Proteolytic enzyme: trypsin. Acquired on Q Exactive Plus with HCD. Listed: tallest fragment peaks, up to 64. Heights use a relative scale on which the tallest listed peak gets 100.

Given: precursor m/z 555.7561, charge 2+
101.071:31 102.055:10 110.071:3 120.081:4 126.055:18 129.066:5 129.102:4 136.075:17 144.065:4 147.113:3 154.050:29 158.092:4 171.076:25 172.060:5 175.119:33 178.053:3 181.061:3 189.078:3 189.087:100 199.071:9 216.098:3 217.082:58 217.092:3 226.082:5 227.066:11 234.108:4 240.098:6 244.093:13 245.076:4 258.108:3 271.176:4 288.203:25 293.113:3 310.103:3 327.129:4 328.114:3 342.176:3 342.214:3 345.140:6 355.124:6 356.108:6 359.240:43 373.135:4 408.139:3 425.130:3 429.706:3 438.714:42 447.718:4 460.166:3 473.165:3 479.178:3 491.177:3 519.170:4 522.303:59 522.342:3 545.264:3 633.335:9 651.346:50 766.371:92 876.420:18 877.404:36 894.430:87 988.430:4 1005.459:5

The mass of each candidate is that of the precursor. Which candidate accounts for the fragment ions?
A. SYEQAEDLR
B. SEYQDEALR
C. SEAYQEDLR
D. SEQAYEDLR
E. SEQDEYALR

E. In terms of matched b and y ions, the counts are 2 for A, 6 for B, 5 for C, 7 for D and 11 for E.

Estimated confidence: 0.99
Peak identities:
  101.071 Imm-Q
  102.055 Imm-E
  136.075 Imm-Y
  158.092 y1-NH3
  175.119 y1
  189.087 a2
  199.071 b2-H2O
  216.098 int. QD-CO
  217.082 b2
  227.066 int. DE-H2O
  240.098 int. EQ-H2O
  244.093 int. QD
  245.076 int. DE
  258.108 int. EQ
  271.176 y2-NH3
  288.203 y2
  293.113 int. EY
  327.129 b3-H2O
  328.114 b3-NH3
  342.214 y3-NH3
  345.140 b3
  355.124 int. EQD-H2O
  359.240 y3
  373.135 int. EQD
  408.139 int. DEY
  438.714 y7-H2O 2+
  447.718 y7 2+
  460.166 b4
  479.178 int. DEYA
  522.303 y4
  633.335 y5-H2O
  651.346 y5
  766.371 y6
  876.420 y7-H2O
  877.404 y7-NH3
  894.430 y7
  1005.459 y8-H2O